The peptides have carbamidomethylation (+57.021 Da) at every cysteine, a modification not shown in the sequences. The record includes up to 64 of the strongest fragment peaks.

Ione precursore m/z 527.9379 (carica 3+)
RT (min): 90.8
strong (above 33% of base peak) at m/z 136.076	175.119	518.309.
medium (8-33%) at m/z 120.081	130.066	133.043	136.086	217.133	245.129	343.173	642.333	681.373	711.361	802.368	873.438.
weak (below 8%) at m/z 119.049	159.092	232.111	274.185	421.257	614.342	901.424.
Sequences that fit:
* ARDWLCVYPFVR, secure, 99%
Modifications: only the fixed ones | Calculated mass: 1580.7922 Da | Precursor error: -0.2 ppm | Cleavages seen: 8 of 11 | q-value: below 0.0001
Marked peaks: Y immonium at 136.076 | y_4 at 518.309 | y_1 at 175.119 | y_5 at 681.373 | C(cam) immonium at 133.043 | F immonium at 120.081 | int PF at 245.129 | b_6 at 802.368 | b_5 at 642.333 | b_3 at 343.173 | int PF-CO at 217.133 | a_5 at 614.342 | y_3 at 421.257 | W immonium at 159.092 | y_2 at 274.185

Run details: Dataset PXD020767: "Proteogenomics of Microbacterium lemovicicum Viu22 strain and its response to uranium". Source organism: Microbacterium sp. LEw-1055. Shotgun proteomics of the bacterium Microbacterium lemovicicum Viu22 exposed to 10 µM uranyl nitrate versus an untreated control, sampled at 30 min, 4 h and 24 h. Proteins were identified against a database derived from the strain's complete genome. The protease used was trypsin. Which instrument? Q Exactive HF.